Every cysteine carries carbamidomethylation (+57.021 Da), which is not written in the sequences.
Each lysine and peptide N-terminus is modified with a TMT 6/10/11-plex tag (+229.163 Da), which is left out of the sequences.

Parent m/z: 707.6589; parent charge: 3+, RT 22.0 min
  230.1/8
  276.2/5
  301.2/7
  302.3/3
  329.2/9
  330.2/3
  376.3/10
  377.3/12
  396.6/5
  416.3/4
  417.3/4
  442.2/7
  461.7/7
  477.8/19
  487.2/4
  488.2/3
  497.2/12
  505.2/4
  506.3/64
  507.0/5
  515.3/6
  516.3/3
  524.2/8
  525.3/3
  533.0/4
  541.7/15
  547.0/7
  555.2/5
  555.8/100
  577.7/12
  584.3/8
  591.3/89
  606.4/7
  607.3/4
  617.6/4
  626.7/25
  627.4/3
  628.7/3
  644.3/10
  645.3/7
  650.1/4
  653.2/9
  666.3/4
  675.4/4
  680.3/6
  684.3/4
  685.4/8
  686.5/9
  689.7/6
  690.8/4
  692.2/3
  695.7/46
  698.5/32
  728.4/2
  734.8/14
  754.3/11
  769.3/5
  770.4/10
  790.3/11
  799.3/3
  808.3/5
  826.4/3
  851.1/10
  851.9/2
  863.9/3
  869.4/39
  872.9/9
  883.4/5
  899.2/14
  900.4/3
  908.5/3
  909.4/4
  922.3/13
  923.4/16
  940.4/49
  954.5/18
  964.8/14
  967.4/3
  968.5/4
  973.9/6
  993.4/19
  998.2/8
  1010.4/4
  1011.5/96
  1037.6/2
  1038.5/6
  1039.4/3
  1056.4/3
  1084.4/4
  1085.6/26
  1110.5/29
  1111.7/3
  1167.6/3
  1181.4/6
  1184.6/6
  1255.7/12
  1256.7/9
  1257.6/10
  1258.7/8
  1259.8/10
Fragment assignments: y2+ at 276.2, y3+ at 377.3, y4+ at 524.2, y5+ at 653.2, y6+ at 754.3, y7+ at 869.4, y8+ at 940.4, y11+ at 1167.6, y11++ at 584.3, y14++ at 728.4, b3+ at 666.3, b4+ at 826.4, b5+ at 883.4, b6+ at 954.5, b6++ at 477.8, b9++ at 591.3, b10++ at 626.7, b12++ at 734.8, b14++ at 872.9, b13-H2O++ at 790.3, b2+ or y9++ at 506.3, y10++ or b8++ at 555.8, b15++ or y8-NH3+ at 923.4, b7-H2O+ or y9-H2O+ at 993.4, y9+ or b7+ at 1011.5, y10+ or b8+ at 1110.5, y4+ M+1 at 525.3
Potential peptides:
  IYCCGAGVAADTEM[Oxidation]TTR: 0.99
PTMs: oxidation on M14
Precursor mass error: +0.4 ppm
Share of listed intensity explained: 56%
Cleavages seen: 11 of 16
Order taken from the database: I1-C3, G7-A9, T16-R17

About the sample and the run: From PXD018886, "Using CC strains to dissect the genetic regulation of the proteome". The sample was taken from Mus musculus. The proteins underwent trypsin digestion. The spectra come from Orbitrap Fusion Lumos, and fragmentation was by CID. Fragment masses are of low resolution, good to about 0.5 m/z.